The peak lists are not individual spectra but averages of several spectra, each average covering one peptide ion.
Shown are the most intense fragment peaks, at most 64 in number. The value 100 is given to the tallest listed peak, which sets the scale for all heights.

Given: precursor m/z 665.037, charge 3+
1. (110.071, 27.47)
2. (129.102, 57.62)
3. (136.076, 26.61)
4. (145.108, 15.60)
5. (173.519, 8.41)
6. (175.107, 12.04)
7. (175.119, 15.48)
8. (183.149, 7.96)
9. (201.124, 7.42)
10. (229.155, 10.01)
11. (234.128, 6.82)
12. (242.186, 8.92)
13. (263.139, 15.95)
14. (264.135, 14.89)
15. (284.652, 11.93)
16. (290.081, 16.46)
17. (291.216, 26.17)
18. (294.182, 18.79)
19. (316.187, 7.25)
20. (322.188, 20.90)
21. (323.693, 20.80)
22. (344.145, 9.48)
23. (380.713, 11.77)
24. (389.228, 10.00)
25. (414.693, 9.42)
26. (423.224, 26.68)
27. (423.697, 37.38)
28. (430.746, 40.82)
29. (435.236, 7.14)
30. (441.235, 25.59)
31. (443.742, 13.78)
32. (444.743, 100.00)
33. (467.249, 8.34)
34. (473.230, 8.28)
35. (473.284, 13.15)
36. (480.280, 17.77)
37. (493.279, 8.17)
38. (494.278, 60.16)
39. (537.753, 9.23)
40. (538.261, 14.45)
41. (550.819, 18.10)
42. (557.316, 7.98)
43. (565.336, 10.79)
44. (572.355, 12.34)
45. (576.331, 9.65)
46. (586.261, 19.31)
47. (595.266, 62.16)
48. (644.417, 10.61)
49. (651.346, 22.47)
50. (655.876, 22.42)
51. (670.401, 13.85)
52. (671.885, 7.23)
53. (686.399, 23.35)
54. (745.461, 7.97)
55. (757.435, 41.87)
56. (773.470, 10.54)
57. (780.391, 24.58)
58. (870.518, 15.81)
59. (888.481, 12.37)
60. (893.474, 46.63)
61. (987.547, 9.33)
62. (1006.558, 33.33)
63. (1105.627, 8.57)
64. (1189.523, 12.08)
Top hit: (itraq4)-NK(itraq4)DNQVILELSEFR (0.99)
Chemical formula: C82[13C]6H145N23[15N]2O27 | Calculated monoisotopic mass: 1992.0884 Da | Matched intensity: 35% | Residues the ladder does not order: N1-D3, S11-E12
Fragment matches: 444.743 b5^2; 494.278 b6^2; 893.474 y7; 1006.558 y8; 780.391 y6; 651.346 y5; 322.188 y2; 323.693 b3^2; 550.819 b7^2; 145.108 tag ion; 175.119 y1; 538.261 y4; 888.481 b5; 380.713 b4^2; 987.547 b6; 1105.627 y9; 671.885 b9^2

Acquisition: Sample species: Plasmodium falciparum. Ions fragmented via HCD.